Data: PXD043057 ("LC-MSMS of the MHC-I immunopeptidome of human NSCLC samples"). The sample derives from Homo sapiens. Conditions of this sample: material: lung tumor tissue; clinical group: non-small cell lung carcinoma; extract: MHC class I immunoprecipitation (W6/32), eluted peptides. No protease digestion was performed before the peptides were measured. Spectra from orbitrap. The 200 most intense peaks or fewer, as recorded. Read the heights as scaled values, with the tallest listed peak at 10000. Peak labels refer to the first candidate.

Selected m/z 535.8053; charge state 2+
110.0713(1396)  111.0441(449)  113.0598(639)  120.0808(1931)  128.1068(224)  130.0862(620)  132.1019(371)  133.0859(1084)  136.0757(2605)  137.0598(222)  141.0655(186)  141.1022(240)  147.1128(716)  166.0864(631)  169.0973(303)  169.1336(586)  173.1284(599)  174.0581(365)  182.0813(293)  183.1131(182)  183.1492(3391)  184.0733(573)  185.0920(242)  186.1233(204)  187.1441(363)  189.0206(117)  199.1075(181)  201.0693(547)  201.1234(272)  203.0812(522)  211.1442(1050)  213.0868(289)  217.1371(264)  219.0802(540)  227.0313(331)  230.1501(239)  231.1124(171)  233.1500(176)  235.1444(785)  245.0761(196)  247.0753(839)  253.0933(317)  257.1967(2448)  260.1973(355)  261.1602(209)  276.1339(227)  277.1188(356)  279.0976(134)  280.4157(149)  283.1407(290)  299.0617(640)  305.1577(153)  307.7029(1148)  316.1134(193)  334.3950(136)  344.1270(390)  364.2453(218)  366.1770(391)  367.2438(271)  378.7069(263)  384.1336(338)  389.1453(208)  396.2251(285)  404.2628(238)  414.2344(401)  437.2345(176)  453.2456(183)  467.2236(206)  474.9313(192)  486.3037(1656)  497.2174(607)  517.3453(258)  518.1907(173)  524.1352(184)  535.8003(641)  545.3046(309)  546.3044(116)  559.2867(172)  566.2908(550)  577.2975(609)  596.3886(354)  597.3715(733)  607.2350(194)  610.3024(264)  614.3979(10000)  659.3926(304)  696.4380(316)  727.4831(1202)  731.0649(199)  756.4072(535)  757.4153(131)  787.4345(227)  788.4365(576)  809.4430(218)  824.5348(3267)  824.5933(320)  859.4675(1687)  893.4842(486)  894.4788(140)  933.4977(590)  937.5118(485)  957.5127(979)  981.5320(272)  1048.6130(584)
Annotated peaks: y(1) 147.1128; y(3) 404.2628; y(4) 517.3453; y(5) 614.3979; y(5)^2 307.7029; y(6) 727.4831; y(6)^2 364.2453; y(7) 824.5348; b(2) 247.0753; b(3) 344.1270; y(1)-NH3 130.0862; y(2)-H2O 230.1501; y(5)-H2O 596.3886; y(5)-NH3 597.3715; a(2) 219.0802; internal PLR 367.2438
Plausible peptides: {"MDPLPLRTK": 0.99}
PTMs: none
Molecular formula: C47H83N13O13S
Matched intensity: 32%
Bonds covered: 6 of 8
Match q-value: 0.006
Protein match: Aryl hydrocarbon receptor (AHR, P35869)
Position in protein: 424-432
Neutral mass: 1069.596 Da